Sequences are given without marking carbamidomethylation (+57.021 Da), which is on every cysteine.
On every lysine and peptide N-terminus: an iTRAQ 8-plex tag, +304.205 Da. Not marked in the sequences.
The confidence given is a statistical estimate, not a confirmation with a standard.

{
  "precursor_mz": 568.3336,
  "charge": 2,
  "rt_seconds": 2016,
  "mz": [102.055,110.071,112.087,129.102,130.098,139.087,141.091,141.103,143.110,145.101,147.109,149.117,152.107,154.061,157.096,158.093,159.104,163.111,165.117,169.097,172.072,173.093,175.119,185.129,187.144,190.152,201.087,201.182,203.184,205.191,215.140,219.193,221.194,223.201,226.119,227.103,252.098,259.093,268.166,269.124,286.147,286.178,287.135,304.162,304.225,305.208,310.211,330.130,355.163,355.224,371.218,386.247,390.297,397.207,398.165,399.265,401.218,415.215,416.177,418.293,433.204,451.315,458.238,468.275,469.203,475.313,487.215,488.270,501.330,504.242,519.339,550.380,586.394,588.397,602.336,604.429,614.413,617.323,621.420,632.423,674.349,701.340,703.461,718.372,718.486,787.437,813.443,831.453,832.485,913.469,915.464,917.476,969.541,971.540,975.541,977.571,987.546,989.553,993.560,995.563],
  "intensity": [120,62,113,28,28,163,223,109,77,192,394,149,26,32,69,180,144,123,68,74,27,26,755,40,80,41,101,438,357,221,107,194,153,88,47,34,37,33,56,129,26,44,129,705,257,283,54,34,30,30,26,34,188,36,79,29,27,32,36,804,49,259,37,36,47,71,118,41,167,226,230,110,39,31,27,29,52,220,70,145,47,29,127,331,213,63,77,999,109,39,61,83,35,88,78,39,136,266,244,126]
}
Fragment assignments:
- b1, 418.293
- y1, 175.119
- y2, 304.162
- y6, 718.372
- b2, 519.339
- y4, 504.242
- y5, 617.323
- a1, 390.297
- y1-17, 158.093
- b2-18, 501.330
- b3, 632.423
- y2-17, 287.135
- b4, 703.461
- immonium E, 102.055
- y4-17, 487.215
- immonium R-17, 112.087
- TIA-18 internal, 268.166
- b3-18, 614.413
- y3, 433.204
- TIA internal, 286.178
- y3-17, 416.177
- AEE internal, 330.130
- TIAE internal, 415.215
- a3, 604.429
- y6-17, 701.340
- y2-18, 286.147
Putative IDs: {"LTIAEER": "99%"}
Modifications: only the fixed ones
Elemental formula: C42[13C]7H86N13[15N]O16
Theoretical neutral mass: 1134.6551 Da
Share of listed intensity explained: 37%
Bond coverage: 6 of 6
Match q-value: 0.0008
Neutral mass: 1134.653 Da

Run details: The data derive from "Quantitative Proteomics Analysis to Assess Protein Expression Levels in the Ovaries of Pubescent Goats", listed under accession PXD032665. The sample was obtained from Capra hircus. Recorded for this sample: strain: Anhui white goat; material: ovary; itraq mix: prepubertal and pubertal ovaries. Proteins were proteolysed with trypsin. Acquired on Q Exactive HF.